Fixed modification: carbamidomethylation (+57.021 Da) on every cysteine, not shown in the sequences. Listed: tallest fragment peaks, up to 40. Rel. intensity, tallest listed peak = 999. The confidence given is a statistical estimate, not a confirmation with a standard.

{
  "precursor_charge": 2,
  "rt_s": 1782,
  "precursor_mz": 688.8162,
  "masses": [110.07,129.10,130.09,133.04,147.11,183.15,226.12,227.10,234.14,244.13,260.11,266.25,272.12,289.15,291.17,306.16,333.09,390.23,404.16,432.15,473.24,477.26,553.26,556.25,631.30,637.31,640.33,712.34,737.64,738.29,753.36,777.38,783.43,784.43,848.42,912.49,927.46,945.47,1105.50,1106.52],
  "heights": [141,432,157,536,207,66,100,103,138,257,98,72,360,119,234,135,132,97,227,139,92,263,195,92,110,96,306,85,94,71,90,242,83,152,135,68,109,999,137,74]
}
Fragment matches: 147.11 y1, 234.14 y2, 291.17 y3, 390.23 y4, 477.26 y5, 640.33 y6, 777.38 y7, 848.42 y8, 945.47 y9, 473.24 y9²⁺, 1105.50 y10, 553.26 y10²⁺, 631.30 y12²⁺, 272.12 b3, 432.15 b4, 129.10 y1-H2O, 130.09 y1-NH3, 927.46 y9-H2O, 244.13 a3, 404.16 a4, 260.11 int VC, 306.16 int PAH, 556.25 int PAHYS, 110.07 immonium H, 133.04 immonium C(cam)
First choice: N[+0.9840]GVCPAHYSVGSK [99%]
Modified residues: deamidation on N1; Mass error: -0.9 ppm; Share of listed intensity explained: 81%; Bonds covered: 11 of 12; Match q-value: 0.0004; Species: Sparus aurata

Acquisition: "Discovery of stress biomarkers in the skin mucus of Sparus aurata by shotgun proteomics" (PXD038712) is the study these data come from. Sample source (organism): Sparus aurata. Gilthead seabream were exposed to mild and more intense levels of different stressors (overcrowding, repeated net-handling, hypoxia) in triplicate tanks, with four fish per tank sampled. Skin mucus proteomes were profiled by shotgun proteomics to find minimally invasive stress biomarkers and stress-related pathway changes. Sample details: material: skin mucus; treatment: hypoxia. Enzyme: trypsin. Data acquired on Q Exactive.